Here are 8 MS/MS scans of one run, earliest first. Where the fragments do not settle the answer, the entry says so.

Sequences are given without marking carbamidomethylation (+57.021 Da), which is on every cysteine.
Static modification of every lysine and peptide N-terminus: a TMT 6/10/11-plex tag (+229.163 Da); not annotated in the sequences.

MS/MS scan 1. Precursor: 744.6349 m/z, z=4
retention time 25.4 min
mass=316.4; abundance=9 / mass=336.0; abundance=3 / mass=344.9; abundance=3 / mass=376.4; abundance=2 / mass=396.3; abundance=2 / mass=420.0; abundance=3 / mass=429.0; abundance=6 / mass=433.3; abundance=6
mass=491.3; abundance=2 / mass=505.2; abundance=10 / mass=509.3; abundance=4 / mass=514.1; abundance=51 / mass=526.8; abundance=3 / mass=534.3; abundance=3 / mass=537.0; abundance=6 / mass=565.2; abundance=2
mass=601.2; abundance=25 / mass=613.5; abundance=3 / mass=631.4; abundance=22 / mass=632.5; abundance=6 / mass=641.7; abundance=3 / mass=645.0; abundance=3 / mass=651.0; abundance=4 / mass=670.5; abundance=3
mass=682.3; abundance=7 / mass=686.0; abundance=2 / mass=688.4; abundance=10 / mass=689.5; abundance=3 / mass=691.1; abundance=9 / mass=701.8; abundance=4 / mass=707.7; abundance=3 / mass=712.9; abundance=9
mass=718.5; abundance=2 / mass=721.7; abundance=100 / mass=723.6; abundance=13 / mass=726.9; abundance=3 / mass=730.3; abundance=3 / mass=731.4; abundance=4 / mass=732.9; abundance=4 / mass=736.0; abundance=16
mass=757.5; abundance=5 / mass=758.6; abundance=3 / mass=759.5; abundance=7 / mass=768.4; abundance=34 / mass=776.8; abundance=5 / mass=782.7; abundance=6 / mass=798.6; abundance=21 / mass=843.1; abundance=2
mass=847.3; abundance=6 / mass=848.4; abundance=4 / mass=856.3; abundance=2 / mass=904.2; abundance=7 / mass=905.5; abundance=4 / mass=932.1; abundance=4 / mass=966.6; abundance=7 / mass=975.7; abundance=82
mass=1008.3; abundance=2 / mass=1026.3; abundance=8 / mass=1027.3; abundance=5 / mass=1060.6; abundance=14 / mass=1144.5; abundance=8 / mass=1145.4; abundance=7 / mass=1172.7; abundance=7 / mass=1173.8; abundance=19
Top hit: GDRGETGAVGAP[Oxidation]GAPGPP[Oxidation]GSP[Oxidation]GPAGPTGK
Certainty: 0.60
Alternatives: GDRGETGAVGAPGAP[Oxidation]GPP[Oxidation]GSP[Oxidation]GPAGPTGK [0.05]; other [0.35]
The peaks do not settle the modification site.
Peak labels for the leading candidate:
316.4: y4++
376.4: y1
433.3: y2
514.1: y9++
534.3: y3
601.2: b11++
613.5: y4-H2O
631.4: y4
632.5: y4 13C
688.4: y5
689.5: y5 13C
691.1: y13++
721.7: b14++
759.5: y6
798.6: b16++
932.1: b19++
975.7: b20++
1060.6: b22++
1144.5: b24++

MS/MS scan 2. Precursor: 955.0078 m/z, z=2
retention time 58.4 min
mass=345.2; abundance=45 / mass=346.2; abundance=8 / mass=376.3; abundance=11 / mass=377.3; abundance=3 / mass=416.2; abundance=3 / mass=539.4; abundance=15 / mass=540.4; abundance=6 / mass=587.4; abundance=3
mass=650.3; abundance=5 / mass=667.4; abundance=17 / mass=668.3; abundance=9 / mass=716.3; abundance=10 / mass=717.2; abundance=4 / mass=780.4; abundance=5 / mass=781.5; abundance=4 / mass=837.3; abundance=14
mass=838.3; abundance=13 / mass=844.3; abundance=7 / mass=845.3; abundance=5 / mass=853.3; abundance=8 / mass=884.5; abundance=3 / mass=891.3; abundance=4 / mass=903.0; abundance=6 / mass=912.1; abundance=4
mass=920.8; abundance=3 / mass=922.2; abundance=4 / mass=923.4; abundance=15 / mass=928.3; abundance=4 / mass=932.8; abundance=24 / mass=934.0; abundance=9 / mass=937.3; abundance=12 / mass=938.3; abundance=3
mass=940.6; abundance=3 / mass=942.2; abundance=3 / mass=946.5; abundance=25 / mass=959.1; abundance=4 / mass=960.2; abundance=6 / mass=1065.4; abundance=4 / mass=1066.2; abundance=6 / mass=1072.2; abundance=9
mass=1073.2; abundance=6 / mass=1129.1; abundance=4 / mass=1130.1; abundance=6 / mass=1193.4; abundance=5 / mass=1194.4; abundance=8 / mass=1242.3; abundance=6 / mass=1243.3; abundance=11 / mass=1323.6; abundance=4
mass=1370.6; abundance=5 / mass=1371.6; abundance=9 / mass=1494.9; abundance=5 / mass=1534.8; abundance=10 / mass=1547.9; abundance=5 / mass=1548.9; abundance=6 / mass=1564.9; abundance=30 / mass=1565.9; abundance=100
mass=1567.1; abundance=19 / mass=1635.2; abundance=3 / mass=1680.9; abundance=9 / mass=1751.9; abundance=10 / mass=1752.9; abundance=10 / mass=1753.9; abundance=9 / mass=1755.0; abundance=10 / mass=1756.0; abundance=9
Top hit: N[Deamidated]AGNEQDLGIQYK
Certainty: 0.98
Mods: deamidation on N1; Protein: Catenin alpha-1 (CTNNA1, P35221); Species: Homo sapiens
Peak labels:
345.2: b1
376.3: y1
377.3: y1 13C
416.2: b2
539.4: y2
540.4: y2 13C
587.4: b4
650.3: y3-NH3
667.4: y3
668.3: y3 13C
716.3: b5
717.2: b5 13C
780.4: y4
837.3: y5
844.3: b6
845.3: b6 13C
1370.6: b11
1547.9: y12-NH3
1564.9: y12

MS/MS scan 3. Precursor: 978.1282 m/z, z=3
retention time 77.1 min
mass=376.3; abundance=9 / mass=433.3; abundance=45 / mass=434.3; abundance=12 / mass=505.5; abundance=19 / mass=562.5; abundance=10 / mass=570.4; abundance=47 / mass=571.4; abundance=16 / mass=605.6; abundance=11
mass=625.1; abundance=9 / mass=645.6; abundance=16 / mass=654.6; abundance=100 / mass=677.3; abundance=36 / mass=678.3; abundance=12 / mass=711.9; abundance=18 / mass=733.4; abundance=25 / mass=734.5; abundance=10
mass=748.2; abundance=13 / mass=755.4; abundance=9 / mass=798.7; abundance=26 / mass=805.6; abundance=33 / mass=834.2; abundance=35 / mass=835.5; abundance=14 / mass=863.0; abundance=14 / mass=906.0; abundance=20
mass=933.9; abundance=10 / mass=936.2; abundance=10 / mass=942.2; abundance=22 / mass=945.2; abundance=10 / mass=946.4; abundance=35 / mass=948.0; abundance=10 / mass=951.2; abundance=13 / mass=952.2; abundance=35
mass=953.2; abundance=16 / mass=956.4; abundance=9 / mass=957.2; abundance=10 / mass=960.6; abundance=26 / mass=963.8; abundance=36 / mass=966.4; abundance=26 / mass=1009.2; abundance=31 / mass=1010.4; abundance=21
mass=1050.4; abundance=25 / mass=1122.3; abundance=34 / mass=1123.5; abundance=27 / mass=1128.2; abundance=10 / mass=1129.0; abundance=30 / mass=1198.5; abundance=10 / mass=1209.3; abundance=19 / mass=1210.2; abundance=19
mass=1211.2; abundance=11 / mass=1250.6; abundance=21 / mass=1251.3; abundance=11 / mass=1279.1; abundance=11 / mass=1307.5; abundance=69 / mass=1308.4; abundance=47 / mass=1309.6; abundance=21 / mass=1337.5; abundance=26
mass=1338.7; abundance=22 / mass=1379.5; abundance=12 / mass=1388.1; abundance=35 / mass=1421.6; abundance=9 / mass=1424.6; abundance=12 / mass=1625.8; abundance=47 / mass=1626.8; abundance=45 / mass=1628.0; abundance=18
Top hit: NW[Dioxidation]DAGFGLSGASSNPCSETYHGK
Certainty: 0.85
Alternatives: other [0.15]
Mods: dioxidation on W2; Protein: Carboxypeptidase A1 (CPA1, P15085); Species: Homo sapiens
Peak labels:
376.3: y1
433.3: y2
434.3: y2 13C
570.4: y3
571.4: y3 13C
654.6: y9++
677.3: b3
678.3: b3 13C
733.4: y4
734.5: y4 13C
748.2: b4
798.7: y12++
834.2: y5 or y13++
906.0: y15++
942.2: b16++
946.4: y6-NH3
952.2: b6
953.2: b6 13C
1009.2: b7
1010.4: b7 13C
1050.4: y7
1122.3: b8
1129.0: y20++
1209.3: b9
1250.6: b21++
1279.1: b22++
1307.5: y9
1308.4: y9 13C
1337.5: b11
1338.7: b11 13C
1421.6: y10
1424.6: b12
1625.8: b14
1626.8: b14 13C

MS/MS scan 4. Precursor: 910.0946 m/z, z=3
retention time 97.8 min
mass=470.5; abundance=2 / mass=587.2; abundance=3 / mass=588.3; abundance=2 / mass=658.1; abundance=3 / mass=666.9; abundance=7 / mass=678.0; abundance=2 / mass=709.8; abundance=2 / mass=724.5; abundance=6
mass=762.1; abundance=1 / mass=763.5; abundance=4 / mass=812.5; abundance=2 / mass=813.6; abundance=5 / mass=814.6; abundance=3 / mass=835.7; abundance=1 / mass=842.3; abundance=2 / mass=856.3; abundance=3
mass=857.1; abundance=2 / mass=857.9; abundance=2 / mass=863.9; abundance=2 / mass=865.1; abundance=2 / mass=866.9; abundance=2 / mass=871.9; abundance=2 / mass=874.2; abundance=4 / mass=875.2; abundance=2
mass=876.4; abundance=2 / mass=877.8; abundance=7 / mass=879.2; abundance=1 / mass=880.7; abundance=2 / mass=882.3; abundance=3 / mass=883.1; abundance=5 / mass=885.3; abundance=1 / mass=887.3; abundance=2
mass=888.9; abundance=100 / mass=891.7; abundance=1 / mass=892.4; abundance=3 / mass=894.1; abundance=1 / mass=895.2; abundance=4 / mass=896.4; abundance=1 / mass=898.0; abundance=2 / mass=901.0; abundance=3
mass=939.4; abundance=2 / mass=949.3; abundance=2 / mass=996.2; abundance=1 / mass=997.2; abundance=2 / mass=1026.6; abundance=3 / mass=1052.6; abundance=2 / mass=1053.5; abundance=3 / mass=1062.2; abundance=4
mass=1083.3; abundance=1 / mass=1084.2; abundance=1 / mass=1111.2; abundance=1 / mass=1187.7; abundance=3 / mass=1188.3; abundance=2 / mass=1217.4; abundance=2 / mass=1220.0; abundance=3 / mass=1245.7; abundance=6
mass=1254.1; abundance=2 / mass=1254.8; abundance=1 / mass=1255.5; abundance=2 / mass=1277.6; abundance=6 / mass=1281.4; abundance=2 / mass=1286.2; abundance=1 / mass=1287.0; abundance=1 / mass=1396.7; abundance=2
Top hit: not identified

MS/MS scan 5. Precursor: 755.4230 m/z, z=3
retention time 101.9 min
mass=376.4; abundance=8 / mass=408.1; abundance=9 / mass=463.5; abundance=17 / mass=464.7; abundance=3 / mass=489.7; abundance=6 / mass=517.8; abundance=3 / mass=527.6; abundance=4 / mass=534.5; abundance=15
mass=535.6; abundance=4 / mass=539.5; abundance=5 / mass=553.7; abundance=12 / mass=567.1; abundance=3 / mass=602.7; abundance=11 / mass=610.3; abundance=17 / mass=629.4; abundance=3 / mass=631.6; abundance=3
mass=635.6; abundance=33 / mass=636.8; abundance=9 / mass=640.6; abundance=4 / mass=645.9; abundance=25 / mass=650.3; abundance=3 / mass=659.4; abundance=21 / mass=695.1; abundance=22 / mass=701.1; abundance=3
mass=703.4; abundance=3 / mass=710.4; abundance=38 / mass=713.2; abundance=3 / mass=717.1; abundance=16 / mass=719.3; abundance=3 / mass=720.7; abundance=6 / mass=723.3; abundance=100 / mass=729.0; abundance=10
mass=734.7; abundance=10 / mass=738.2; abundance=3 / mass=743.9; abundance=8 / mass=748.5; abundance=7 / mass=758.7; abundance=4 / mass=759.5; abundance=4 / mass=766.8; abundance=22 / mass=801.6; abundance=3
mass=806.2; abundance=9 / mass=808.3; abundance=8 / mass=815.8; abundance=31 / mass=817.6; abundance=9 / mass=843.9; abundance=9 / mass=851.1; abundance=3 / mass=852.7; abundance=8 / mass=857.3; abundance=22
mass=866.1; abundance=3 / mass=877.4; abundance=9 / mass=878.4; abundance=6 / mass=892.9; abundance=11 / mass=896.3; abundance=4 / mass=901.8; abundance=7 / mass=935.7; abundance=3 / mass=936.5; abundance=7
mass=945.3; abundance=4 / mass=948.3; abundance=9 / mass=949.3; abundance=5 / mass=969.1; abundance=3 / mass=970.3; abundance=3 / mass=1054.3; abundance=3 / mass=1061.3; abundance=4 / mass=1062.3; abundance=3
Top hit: KTGS[Phospho]YGALAEITASK
Certainty: 0.75
Alternatives: KT[Phospho]GSYGALAEITASK [0.20]
The peaks do not settle the modification site.
Protein: Protein phosphatase 1 regulatory subunit 12A (PPP1R12A, O14974); Species: Homo sapiens
Peak labels for the leading candidate:
376.4: y1
408.1: b4-H3PO4++
463.5: y2
464.7: y2 13C
534.5: y3
535.6: y3 13C
553.7: b7-H3PO4++
602.7: b7++
610.3: b8-H3PO4++
635.6: y4
645.9: b9-H3PO4++
748.5: y5
766.8: b11-H3PO4++
815.8: b11++
852.7: b13-H3PO4++
857.3: b12-H2O++
866.1: b12++
896.3: b14-H3PO4++
901.8: b13++
945.3: b14++

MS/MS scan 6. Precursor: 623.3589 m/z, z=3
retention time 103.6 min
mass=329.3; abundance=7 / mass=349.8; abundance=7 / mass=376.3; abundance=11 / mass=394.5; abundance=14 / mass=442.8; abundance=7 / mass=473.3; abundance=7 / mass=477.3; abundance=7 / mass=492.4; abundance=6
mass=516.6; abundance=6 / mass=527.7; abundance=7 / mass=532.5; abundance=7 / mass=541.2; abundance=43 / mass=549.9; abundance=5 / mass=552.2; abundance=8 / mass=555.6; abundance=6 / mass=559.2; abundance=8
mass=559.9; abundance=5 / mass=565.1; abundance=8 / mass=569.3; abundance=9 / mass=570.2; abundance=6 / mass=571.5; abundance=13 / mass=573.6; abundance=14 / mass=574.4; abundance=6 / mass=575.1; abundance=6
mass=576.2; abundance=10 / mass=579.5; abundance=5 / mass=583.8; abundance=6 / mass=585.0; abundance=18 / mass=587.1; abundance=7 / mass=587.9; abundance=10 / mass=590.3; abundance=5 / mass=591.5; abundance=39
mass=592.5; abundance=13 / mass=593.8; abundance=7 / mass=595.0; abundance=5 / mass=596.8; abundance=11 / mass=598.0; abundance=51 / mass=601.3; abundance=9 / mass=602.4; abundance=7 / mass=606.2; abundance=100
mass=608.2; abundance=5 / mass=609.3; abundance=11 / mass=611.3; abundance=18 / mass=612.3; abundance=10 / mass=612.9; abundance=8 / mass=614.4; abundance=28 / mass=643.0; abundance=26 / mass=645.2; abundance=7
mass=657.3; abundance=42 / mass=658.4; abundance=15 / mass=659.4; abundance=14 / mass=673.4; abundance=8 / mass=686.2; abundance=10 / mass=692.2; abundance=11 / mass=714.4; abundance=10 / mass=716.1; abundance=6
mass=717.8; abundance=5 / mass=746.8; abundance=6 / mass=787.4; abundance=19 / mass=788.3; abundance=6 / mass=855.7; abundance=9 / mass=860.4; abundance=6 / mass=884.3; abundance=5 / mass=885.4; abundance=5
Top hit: NSLTAAPVNLPGTNLR selected as M+1
Certainty: 0.30
Alternatives: other [0.70]
Peak labels:
541.2: y10++
576.2: y11++
606.2: b10++
657.3: y6
658.4: y6 13C
787.4: b6
788.3: b6 13C

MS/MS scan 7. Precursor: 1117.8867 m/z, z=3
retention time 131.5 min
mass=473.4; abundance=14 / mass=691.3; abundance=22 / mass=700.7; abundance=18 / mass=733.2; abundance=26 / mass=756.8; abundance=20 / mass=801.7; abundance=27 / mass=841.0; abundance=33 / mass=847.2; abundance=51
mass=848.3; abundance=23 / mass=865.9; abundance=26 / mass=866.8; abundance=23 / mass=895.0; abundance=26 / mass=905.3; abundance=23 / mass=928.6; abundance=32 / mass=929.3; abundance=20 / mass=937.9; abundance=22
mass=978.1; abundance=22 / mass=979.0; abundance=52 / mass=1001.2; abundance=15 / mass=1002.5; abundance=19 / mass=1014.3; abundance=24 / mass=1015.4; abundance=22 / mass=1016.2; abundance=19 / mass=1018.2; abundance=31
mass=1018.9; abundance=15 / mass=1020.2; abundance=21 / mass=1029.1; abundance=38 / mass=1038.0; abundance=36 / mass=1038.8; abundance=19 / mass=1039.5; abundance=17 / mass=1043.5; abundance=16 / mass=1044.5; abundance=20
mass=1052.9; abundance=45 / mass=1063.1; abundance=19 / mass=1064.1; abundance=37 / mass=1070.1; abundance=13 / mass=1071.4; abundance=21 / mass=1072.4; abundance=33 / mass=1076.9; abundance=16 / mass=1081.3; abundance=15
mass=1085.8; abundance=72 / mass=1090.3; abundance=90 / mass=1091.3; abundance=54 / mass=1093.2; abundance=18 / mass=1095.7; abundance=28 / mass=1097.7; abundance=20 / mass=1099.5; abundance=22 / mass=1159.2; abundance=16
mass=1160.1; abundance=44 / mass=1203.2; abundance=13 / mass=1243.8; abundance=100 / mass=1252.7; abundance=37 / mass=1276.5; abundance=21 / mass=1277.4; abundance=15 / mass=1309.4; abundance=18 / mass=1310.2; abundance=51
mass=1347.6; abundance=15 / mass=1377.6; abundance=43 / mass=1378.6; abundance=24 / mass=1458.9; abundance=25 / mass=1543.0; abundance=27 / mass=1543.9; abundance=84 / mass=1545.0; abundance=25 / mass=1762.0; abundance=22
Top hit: TEQGGAHFSVSSLAEGSVTSVGSVNPAENFR selected as M+1
Certainty: 0.85
Alternatives: other [0.15]
Mods: only the fixed ones; Protein: X-ray repair cross-complementing protein 5 (XRCC5, P13010); Species: Homo sapiens
Peak labels:
733.2: y6
801.7: y16-H2O++ or b14++
847.2: y7
848.3: y7 13C
865.9: b15++
937.9: b17++
1029.1: b19-H2O++
1038.0: b19++
1039.5: b8-H2O
1072.4: b20-H2O++ or y10-H2O
1081.3: b20++
1090.3: y10
1091.3: y10 13C
1160.1: b22++
1203.2: b23++
1243.8: b24-H2O++ or b10
1252.7: b24++
1276.5: y12
1277.4: y12 13C
1309.4: b25++
1377.6: y13
1378.6: y13 13C

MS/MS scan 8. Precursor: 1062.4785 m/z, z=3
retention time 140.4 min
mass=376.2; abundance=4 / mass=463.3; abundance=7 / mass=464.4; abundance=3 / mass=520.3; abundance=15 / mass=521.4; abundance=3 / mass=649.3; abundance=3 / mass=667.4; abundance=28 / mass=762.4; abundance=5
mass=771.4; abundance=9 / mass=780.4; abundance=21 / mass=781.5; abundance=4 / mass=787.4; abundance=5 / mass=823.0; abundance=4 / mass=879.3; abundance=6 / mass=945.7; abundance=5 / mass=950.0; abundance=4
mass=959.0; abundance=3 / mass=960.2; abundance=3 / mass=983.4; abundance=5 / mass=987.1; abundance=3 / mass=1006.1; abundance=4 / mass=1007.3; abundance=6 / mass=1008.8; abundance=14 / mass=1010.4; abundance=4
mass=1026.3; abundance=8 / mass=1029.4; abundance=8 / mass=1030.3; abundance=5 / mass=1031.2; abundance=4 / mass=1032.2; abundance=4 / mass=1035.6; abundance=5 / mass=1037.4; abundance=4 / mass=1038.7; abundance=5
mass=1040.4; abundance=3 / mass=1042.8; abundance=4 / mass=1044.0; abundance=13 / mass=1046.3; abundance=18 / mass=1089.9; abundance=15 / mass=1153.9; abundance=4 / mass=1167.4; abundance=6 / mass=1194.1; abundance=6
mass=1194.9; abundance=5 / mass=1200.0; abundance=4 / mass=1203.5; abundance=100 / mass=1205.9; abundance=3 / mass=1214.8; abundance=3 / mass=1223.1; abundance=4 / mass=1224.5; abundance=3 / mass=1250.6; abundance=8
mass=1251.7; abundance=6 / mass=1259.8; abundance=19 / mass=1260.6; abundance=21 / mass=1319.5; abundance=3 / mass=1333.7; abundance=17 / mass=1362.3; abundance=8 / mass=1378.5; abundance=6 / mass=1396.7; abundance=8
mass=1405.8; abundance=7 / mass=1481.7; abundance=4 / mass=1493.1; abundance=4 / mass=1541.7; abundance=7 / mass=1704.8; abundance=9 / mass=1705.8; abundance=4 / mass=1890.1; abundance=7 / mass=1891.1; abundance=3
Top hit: AYCYN[Deamidated]GMCQYYDAQCQVIFGSK
Certainty: 0.95
Mods: deamidation on N5; Protein: Disintegrin and metalloproteinase domain-containing protein 9 (ADAM9, Q13443); Species: Homo sapiens
Peak labels:
376.2: y1
463.3: y2
520.3: y3
521.4: y3 13C
649.3: y4-H2O
667.4: y4
762.4: y5-H2O
771.4: b10++
780.4: y5
781.5: y5 13C
787.4: b4
823.0: y12++
1089.9: b15++
1153.9: b16++
1200.0: y18++
1203.5: b17++
1250.6: b8
1251.7: b8 13C
1259.8: b18++
1333.7: b19++
1362.3: b20++
1378.5: b9
1396.7: b21-H2O++
1405.8: b21++
1481.7: y11
1541.7: b10
1704.8: b11
1705.8: b11 13C

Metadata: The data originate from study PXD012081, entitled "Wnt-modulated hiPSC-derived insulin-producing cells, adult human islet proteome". The biological source of the sample is Homo sapiens. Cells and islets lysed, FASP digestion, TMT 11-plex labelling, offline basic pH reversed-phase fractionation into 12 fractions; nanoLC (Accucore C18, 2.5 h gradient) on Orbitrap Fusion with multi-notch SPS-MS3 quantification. Sample conditions: run type: fraction series; material: hiPSC-derived pancreatic endocrine cells and adult pancreatic islets (mixed in TMT pool); extract: basic pH reversed-phase peptide fraction. The peptides result from digestion with trypsin. The instrument in this experiment was Orbitrap Fusion; ions were fragmented by CID. Fragment masses are of low resolution, good to about 0.5 m/z.